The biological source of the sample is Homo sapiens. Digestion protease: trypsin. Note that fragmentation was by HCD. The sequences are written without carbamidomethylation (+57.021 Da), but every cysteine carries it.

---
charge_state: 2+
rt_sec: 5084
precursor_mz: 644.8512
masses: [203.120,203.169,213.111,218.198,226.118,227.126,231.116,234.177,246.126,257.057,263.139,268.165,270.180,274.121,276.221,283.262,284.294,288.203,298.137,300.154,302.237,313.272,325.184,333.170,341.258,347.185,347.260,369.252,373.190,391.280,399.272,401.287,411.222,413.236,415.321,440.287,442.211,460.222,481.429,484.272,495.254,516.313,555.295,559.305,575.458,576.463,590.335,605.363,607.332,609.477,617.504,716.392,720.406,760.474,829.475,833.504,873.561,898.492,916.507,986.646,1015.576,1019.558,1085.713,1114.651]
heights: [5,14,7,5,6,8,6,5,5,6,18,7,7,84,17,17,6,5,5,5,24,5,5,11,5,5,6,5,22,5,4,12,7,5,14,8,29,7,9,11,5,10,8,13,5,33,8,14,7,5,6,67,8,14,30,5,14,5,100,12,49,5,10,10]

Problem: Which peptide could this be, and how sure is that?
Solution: [Carbamyl]-MVVSIAEDLLR (confident, 99%)

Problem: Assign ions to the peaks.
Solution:
| m/z | ion |
|---|---|
| 246.126 | a2 |
| 274.121 | b2 |
| 288.203 | y2 |
| 373.190 | b3 |
| 401.287 | y3 |
| 442.211 | b4-H2O |
| 460.222 | b4 |
| 516.313 | y4 |
| 555.295 | b5-H2O |
| 716.392 | y6 |
| 829.475 | y7 |
| 898.492 | y8-H2O |
| 916.507 | y8 |
| 1015.576 | y9 |
| 1114.651 | y10 |

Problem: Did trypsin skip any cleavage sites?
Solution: No missed sites.

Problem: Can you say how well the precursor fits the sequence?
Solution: The calculated m/z comes out at 644.8501, for an error of +1.7 ppm.

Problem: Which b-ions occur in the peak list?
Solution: b2, b3 and b4.